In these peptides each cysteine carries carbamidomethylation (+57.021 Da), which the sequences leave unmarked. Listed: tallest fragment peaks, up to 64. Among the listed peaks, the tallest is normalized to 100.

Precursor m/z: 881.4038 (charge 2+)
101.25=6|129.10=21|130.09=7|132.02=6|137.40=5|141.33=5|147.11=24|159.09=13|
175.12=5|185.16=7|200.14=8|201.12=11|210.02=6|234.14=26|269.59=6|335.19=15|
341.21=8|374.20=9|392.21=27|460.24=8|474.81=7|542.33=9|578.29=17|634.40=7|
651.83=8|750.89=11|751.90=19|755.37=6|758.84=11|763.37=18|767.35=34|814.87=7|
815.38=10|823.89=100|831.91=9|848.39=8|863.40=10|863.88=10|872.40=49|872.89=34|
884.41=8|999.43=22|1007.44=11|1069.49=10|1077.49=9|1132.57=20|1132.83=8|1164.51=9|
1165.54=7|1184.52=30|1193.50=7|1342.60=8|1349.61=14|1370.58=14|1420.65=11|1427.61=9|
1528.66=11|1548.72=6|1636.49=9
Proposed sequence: DLPSRADEDANWGTSK (99%)
Modified residues: none
Calculated monoisotopic mass: 1760.7966 Da
Error: -2.0 ppm
Share of listed intensity explained: 69%
Bond coverage: 12 of 15
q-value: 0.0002
Source protein: Uncharacterized protein (AXG93_517s1380, A0A176VJN6)
Position in protein: 212-227
Taxon: Marchantia polymorpha
Precursor neutral mass: 1760.793 Da
Explained peaks:
129.10  y1-H2O
130.09  y1-NH3
147.11  y1
159.09  immonium W
201.12  a2
234.14  y2
335.19  y3
374.20  y4-H2O
392.21  y4
578.29  y5
755.37  b7
758.84  y14-NH3^2
763.37  y7
767.35  y14^2
814.87  y15-H2O^2
815.38  y15-NH3^2
823.89  y15^2
872.40  precursor-H2O^2
872.89  precursor-NH3^2
884.41  b8
999.43  b9
1007.44  y9
1184.52  b11
1193.50  y11
1342.60  a12
1349.61  y12
1370.58  b12
1427.61  b13
1528.66  b14

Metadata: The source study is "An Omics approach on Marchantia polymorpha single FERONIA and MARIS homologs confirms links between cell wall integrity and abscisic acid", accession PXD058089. Source organism: Marchantia polymorpha. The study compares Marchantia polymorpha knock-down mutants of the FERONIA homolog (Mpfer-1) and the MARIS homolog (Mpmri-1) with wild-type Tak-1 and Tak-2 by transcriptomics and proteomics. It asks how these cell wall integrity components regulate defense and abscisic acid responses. Experimental condition: run type: fraction series; material: thallus with rhizoids; pooled conditions: Tak-1, Tak-2, Mpfer-1, Mpmri-1; extract: strong cation exchange fractionation; fraction: SCX fraction 6. Digestion of the proteins employed trypsin. Instrument: Q Exactive Plus; fragmentation: HCD.